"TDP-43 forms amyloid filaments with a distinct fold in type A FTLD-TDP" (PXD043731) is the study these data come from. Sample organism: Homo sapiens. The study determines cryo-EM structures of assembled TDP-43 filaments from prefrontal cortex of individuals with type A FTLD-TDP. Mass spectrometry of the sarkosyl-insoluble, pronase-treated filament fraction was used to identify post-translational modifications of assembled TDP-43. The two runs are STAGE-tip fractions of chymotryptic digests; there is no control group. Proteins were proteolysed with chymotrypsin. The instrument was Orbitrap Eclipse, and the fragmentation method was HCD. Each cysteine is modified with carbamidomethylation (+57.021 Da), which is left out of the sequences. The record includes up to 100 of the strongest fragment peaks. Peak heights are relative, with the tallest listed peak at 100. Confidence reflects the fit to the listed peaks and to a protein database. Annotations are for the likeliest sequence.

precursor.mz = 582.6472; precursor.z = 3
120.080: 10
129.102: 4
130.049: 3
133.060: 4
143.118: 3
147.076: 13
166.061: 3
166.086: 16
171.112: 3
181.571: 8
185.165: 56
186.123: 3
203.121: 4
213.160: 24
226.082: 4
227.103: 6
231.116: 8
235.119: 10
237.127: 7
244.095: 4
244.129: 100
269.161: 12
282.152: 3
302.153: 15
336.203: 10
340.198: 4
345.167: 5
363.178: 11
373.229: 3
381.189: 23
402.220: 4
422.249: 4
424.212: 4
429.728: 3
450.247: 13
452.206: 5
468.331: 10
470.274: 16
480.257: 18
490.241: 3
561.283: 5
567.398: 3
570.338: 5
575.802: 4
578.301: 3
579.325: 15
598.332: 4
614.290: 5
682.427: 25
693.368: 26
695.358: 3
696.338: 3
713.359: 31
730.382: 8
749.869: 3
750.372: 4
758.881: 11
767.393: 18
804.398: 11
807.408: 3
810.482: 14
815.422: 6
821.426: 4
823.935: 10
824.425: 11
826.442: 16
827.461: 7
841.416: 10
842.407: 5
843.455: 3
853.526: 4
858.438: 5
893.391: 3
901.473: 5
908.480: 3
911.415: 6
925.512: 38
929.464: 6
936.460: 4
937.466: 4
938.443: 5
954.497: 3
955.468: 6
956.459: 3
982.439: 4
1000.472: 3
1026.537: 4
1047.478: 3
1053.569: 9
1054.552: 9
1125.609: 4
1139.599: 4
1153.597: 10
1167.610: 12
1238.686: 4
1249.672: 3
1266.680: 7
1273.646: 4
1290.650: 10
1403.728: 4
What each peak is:
130.049  y1-NH3
147.076  y1
185.165  a2
213.160  b2
227.103  y2-NH3
235.119  internal-HP
244.095  internal-DQ
244.129  y2
336.203  internal-VVH
363.178  y3-H2O
381.189  y3
450.247  internal-NVVH
468.331  b4
470.274  internal-VRVD
480.257  y4
567.398  b5
575.802  b10-NH3++
579.325  y5
682.427  b6
693.368  y6
758.881  y13-NH3++
767.393  y13++
804.398  y7-NH3
810.482  b7
815.422  y14-NH3++
821.426  y7
823.935  y14++
908.480  b8-NH3
925.512  b8
936.460  y8
1047.478  y9-NH3
1053.569  b9
1167.610  b10
1238.686  a11
1266.680  b11
Likeliest peptide: VLVRVDQDQNVVHPQ, probability 99%
Modifications: none
Monoisotopic mass: 1744.9220 Da
Precursor mass error: -1.3 ppm
Explained intensity: 59%
Bonds covered: 13 of 14
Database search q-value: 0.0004
Protein's organism: Homo sapiens
Measured neutral mass: 1744.920 Da
Cleavage: one end was not made by the enzyme